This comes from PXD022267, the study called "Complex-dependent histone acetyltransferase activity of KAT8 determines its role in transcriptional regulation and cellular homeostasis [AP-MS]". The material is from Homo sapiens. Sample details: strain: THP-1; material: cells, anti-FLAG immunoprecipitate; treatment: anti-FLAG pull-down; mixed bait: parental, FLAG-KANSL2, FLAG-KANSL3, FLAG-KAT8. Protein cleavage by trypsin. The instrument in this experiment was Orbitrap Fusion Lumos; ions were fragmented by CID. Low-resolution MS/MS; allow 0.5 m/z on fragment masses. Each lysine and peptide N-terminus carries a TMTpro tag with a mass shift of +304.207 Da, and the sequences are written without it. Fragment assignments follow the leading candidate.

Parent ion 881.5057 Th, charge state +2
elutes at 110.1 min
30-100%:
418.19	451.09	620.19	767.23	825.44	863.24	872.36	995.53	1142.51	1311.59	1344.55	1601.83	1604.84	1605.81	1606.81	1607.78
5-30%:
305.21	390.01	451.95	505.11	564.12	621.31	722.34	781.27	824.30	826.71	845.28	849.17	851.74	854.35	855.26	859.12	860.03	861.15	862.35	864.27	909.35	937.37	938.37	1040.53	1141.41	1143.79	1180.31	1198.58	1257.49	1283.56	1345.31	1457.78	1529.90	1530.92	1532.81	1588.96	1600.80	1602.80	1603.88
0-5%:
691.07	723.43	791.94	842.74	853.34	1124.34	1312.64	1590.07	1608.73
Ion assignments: 620.19 is b(3)+ | 1142.51 is y(8)+ | 872.36 is precursor-H2O++ | 1344.55 is y(10)+ | 1311.59 is b(10)+ | 825.44 is y(5)+ | 451.09 is y(1)+ | 995.53 is y(7)+ | 767.23 is b(4)+ | 418.19 is b(1)+ | 621.31 is y(3)+ | 937.37 is b(6)+ | 722.34 is y(4)+ | 1040.53 is b(7)+ | 505.11 is b(2)+ | 1257.49 is y(9)+ | 1198.58 is b(9)+ | 824.30 is b(5)+ | 1141.41 is b(8)+ | 564.12 is y(2)+ | 451.95 is y(1)+ iso1 | 909.35 is a(6)+ | 1283.56 is a(10)+ | 723.43 is y(4)+ iso1 | 1312.64 is b(10)+ iso1
Candidate sequences: {"LSDFGLCTGLK": "firm, 99%"}
Molecular formula: C67[13C]14H134N14[15N]4O22S; Error: -1.3 ppm; Bond coverage: 10 of 10; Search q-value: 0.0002; Measured neutral mass: 1760.997 Da; Order not fixed by the main ion series: none